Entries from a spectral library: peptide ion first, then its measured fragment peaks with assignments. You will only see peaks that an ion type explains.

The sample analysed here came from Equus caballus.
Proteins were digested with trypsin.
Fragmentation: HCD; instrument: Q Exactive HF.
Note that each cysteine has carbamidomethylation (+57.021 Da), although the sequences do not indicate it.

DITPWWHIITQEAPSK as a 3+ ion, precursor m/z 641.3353
110.071 3 imm H
129.102 6 y1-18
147.113 6 y1
159.091 9 imm W
201.123 100 a2
229.118 27 b2
234.145 6 y2
256.144 6 internal-PW-28
284.137 13 internal-PW
324.146 5 internal-WH
330.166 7 b3
331.198 31 y3
385.186 3 internal-TPW
402.235 12 y4
437.229 3 internal-WHI
470.217 6 internal-PWW
531.276 4 y5
607.275 9 internal-PWWH
655.347 4 y11^2
659.334 4 y6
720.362 8 internal-PWWHI
748.386 3 y12^2
760.382 17 y7
796.911 10 y13^2
833.445 3 internal-PWWHII
847.437 5 y14^2
873.466 16 y8
986.552 12 y9
1123.609 13 y10
1309.694 5 y11
Estimated confidence: good

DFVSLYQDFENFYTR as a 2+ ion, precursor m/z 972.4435
120.081 58 imm F
136.075 56 imm Y
175.119 23 y1
235.107 73 a2
263.103 100 b2
362.171 28 b3
431.191 59 b4-18
439.230 28 y3
449.199 22 b4
700.350 42 y5
829.379 25 y6
976.457 76 y7
1091.472 58 y8
1219.537 63 y9
1382.592 90 y10
1495.701 32 y11
1582.714 32 y12
Estimated confidence: firm